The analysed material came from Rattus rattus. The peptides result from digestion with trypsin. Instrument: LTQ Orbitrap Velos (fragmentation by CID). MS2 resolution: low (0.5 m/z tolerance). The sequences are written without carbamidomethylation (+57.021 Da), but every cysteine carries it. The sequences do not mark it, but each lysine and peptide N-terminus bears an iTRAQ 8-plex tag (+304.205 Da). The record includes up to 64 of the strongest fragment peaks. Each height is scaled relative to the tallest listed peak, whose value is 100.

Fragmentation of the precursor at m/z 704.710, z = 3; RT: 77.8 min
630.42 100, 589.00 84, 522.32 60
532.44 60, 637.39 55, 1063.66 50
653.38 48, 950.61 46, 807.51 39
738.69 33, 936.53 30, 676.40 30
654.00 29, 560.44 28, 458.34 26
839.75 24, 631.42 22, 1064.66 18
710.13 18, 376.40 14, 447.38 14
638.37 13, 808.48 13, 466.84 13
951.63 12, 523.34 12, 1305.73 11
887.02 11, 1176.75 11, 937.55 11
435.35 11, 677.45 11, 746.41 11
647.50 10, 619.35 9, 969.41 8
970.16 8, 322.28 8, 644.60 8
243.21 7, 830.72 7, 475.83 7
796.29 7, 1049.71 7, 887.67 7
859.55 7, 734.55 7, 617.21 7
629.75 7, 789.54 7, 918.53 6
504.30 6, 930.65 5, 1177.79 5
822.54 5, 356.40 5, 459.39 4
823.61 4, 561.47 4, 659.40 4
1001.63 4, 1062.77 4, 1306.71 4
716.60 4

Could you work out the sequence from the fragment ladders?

Precursor at m/z 704.710 and 3+, hence neutral mass 2111.108 Da.

y series, C-terminal end first, starting from the mass of water plus a proton (19.018):
y2 322.28: +303.26 = maybe F + R, or M(+15.99) + R; order not shown
y3 435.35: +113.07 = L/I
y4 522.32: +86.97 = S
y5 637.39: +115.07 = D
y7 807.51: +170.12 = maybe A + V, or G + L/I; order not shown
y8 936.53: +129.02 = E
y9 1049.71: +113.18 = L/I
Intact peptide (MH+) less the final y ion: 1062.41 = residues left unassigned

b ladder (N-terminus first), start = proton (1.007):
b1 376.40: +375.39 = A with the terminal +304.21
b2 447.38: +70.98 = A
b3 560.44: +113.06 = L/I
b4 647.50: +87.06 = S
b5 734.55: +87.05 = S
b7 950.61: +216.06 = maybe D + T, or E + S; order not shown
b8 1063.66: +113.05 = L/I
b9 1176.75: +113.09 = L/I
b10 1305.73: +128.98 = E

Together the steps give AALSS<216.06>LLE<170.12>DSL<303.26>, with each open stretch written as its mass. L is written for L/I.

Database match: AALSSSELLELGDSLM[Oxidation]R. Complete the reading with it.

SE weighs 216.075, for the gap of 216.06.
LG weighs 170.106, for the gap of 170.12.
M[Oxidation]R weighs 303.137, for the gap of 303.26.
Calculated mass 2111.109 Da; observed 2111.108 Da.

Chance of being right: 0.99
Annotated peaks: 322.28 is y2; 376.40 is b1; 435.35 is y3; 447.38 is b2; 475.83 is b7²⁺; 504.30 is y4-H2O; 522.32 is y4; 523.34 is y4 13C; 532.44 is a3 or b8²⁺; 560.44 is b3; 561.47 is b3 13C; 589.00 is b9²⁺; 619.35 is y5-H2O; 637.39 is y5; 638.37 is y5 13C; 644.60 is b10-H2O²⁺; 647.50 is b4; 653.38 is b10²⁺; 676.40 is y6-H2O; 677.45 is y6-H2O 13C; 710.13 is b11²⁺; 716.60 is b5-H2O; 734.55 is b5; 738.69 is b12²⁺; 789.54 is y7-H2O; 796.29 is b13²⁺; 807.51 is y7; 808.48 is y7 13C; 830.72 is b14-H2O²⁺; 839.75 is b14²⁺; 887.02 is b15-H2O²⁺; 918.53 is y8-H2O; 936.53 is y8; 937.55 is y8 13C; 950.61 is b7; 951.63 is b7 13C; 969.41 is b16²⁺; 1049.71 is y9; 1063.66 is b8; 1064.66 is b8 13C; 1176.75 is b9; 1177.79 is b9 13C; 1305.73 is b10; 1306.71 is b10 13C